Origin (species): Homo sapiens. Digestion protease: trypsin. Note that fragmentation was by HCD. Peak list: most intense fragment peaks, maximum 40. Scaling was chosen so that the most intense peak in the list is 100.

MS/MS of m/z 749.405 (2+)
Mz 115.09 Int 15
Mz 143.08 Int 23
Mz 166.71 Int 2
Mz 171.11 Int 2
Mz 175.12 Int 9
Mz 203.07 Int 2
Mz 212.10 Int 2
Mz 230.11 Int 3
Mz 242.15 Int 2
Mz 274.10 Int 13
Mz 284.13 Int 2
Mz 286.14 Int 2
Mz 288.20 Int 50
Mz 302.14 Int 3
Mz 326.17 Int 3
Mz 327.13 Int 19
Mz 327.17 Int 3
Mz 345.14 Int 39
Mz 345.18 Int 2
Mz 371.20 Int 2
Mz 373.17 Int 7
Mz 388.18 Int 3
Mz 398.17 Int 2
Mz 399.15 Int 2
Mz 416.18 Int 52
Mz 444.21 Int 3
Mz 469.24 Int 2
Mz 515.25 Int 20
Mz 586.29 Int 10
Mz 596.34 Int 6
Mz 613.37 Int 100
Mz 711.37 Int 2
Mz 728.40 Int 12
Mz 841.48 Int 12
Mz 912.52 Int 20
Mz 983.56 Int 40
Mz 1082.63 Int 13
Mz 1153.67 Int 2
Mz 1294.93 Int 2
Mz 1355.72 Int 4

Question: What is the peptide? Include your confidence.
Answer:
1. (carb)-VSDAVAALDPLDLR, 99%

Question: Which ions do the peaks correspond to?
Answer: 115.09: a1; 143.08: b1; 171.11: int AV; 175.12: y1; 203.07: int SD; 212.10: b2-H2O; 230.11: b2; 242.15: int AVA; 274.10: int SDA; 286.14: int DAV; 288.20: y2; 326.17: int LDP; 327.13: b3-H2O; 345.14: b3; 371.20: int AALD; 373.17: int SDAV; 388.18: a4; 398.17: b4-H2O; 416.18: b4; 515.25: b5; 586.29: b6; 596.34: y5-NH3; 613.37: y5; 711.37: y6-NH3; 728.40: y6; 841.48: y7; 912.52: y8; 983.56: y9; 1082.63: y10; 1153.67: y11; 1355.72: y13